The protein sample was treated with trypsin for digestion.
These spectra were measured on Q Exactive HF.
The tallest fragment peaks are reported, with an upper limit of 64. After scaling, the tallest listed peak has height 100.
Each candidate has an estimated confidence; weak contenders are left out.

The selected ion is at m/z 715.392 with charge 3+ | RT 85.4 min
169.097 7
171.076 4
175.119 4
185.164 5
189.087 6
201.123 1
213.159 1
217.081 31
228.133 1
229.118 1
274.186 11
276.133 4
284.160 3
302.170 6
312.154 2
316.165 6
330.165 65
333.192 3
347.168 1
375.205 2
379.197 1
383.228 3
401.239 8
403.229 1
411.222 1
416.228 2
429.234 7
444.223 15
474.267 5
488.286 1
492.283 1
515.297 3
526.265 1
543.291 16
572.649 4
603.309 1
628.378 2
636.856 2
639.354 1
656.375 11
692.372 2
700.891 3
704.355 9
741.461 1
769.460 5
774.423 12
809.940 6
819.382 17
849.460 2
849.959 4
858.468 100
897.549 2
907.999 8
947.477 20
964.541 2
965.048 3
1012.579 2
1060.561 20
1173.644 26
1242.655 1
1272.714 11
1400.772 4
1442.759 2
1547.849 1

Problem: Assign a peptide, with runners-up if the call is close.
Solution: TDLVPAFQVLLKDTEAEVR, 99%

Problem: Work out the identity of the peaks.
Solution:
  169.097 PA internal
  175.119 y1+
  185.164 LV-CO internal
  189.087 a2+
  201.123 DL-CO internal
  213.159 LV internal
  217.081 b2+
  228.133 QV internal
  229.118 DL internal
  274.186 y2+
  276.133 FQ internal
  302.170 a3+
  312.154 b3-H2O+
  316.165 PAF internal
  330.165 b3+
  347.168 AFQ internal
  401.239 a4+
  403.229 y3+
  411.222 b4-H2O+
  429.234 b4+
  444.223 PAFQ internal
  474.267 y4+
  488.286 FQVL internal
  543.291 PAFQV internal
  603.309 y5+
  636.856 y11++
  656.375 PAFQVL internal
  692.372 y12-NH3++
  700.891 y12++
  704.355 y6+
  774.423 y13++
  809.940 y14++
  819.382 y7+
  849.460 y15-H2O++
  849.959 y15-NH3++
  858.468 y15++
  907.999 y16++
  947.477 y8+
  964.541 y17++
  965.048 y17++ isotope
  1060.561 y9+
  1173.644 y10+
  1272.714 y11+
  1400.772 y12+
  1547.849 y13+

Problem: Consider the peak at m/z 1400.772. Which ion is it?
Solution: The peak at m/z 1400.772 is y12+: the last 12 residues (QVLLKDTEAEVR), charge 1+.